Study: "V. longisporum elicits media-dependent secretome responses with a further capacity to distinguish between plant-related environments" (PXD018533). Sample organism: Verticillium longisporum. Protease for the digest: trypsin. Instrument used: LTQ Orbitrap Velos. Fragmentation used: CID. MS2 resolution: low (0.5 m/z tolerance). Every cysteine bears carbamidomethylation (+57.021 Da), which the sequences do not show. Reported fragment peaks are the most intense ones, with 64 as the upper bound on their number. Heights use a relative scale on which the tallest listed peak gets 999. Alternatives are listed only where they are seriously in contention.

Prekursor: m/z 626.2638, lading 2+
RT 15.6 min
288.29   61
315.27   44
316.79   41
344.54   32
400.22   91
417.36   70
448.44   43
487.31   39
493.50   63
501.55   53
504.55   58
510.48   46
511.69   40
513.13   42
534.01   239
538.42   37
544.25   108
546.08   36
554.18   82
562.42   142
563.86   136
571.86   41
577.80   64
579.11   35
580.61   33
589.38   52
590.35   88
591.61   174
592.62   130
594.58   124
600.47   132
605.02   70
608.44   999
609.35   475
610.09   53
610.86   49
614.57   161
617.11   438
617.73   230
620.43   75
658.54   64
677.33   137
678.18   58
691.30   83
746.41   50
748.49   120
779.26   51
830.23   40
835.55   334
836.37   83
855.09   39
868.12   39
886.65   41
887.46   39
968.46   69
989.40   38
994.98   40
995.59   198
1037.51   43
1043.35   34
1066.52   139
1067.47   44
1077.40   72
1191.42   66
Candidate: ANACSADNCLR, probability 99%
Modifications: only the fixed ones
Theoretical neutral mass: 1250.5132 Da
Cleavages seen: 9 of 10
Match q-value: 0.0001
Precursor neutral mass: 1250.513 Da
Order not fixed by the main ion series: A1-N2
Fragment matches: 288.29 y(2) | 400.22 b(4)-NH3 | 417.36 b(4) | 448.44 y(3) | 487.31 b(5)-NH3 | 534.01 y(9)(2+) | 562.42 y(4) | 617.11 precursor-H2O(2+) | 677.33 y(5) | 678.18 y(5) M+1 | 748.49 y(6) | 835.55 y(7) | 836.37 y(7) M+1 | 995.59 y(8) | 1066.52 y(9) | 1067.47 y(9) M+1 | 1077.40 b(10)